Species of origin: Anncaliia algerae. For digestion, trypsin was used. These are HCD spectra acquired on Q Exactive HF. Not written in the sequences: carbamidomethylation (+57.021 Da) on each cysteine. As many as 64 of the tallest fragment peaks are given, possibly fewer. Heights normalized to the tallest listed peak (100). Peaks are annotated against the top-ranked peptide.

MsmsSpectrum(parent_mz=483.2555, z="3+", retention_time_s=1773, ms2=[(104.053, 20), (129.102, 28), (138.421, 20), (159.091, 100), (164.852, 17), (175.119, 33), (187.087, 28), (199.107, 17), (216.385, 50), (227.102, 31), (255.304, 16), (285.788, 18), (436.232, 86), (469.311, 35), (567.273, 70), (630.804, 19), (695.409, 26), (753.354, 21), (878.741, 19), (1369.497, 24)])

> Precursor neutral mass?
It comes to 1446.745 Da, via (m/z − 1.00728) × 3.

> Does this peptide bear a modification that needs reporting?
No modification to report.

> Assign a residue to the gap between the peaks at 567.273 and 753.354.
The observed gap, 186.081, agrees with the residue mass of tryptophan (W), 186.079.

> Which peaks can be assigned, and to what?
175.119: y1; 436.232: y3; 567.273: y4; 753.354: y5; 469.311: b4; 695.409: b6; 199.107: int PE-28; 227.102: int PE; 104.053: immonium M; 159.091: immonium W

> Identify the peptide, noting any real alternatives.
- KLNIPEWMFNR (firm)

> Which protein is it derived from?
40S ribosomal protein S18 (H312_02434, A0A059EZM4), residues 83 to 93.

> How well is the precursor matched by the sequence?
The theoretical value, m/z 483.2553, yields a relative error of +0.3 ppm.

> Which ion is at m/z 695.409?
Assignment for m/z 695.409: b6, i.e. the first 6 residues (KLNIPE), charge 1+.

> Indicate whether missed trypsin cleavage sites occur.
Number missed: 1, directly after K1.